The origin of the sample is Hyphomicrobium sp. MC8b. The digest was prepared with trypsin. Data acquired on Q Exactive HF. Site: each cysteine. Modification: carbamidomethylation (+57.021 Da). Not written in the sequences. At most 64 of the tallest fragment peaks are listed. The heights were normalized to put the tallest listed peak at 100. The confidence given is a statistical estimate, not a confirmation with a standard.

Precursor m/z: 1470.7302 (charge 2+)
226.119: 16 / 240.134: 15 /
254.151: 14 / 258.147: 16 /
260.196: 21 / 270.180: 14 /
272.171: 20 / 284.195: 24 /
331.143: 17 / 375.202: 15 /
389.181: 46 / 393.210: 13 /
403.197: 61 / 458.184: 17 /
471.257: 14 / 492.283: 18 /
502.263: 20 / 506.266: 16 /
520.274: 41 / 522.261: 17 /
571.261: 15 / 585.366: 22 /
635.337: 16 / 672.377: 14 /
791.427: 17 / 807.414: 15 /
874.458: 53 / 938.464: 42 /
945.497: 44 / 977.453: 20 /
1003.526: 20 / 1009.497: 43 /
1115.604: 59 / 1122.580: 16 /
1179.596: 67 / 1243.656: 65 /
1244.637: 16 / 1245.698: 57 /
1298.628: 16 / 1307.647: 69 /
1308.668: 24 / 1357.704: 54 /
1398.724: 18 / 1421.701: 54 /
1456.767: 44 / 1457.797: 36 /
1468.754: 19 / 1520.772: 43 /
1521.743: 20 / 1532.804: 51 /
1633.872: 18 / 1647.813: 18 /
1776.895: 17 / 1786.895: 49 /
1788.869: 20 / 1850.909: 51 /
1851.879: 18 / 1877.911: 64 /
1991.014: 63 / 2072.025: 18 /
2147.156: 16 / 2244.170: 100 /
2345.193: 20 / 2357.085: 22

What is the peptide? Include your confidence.
GLSYVGLDGDIGCIVNGAGLAMATLDM(ox)IK
Confidence: probable
Runners-up: GLSYVGLDGDIGCIVNGAGLAM(ox)ATLDMIK [unlikely]

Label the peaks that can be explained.
240.134 b3-H2O | 258.147 b3 | 260.196 y2 | 270.180 internal-VGL | 331.143 internal-IGC | 403.197 b4-H2O | 502.263 b5-H2O | 520.274 b5 | 522.261 y4 | 635.337 y5 | 672.377 b7-H2O | 807.414 y7 | 938.464 y8 | 945.497 y9-CH4SO | 977.453 b10 | 1009.497 y9 | 1115.604 y11-CH4SO | 1122.580 y10 | 1179.596 y11 | 1307.647 y13 | 1357.704 y14-CH4SO | 1421.701 y14 | 1456.767 y15-CH4SO | 1520.772 y15 | 1633.872 y16 | 1850.909 y18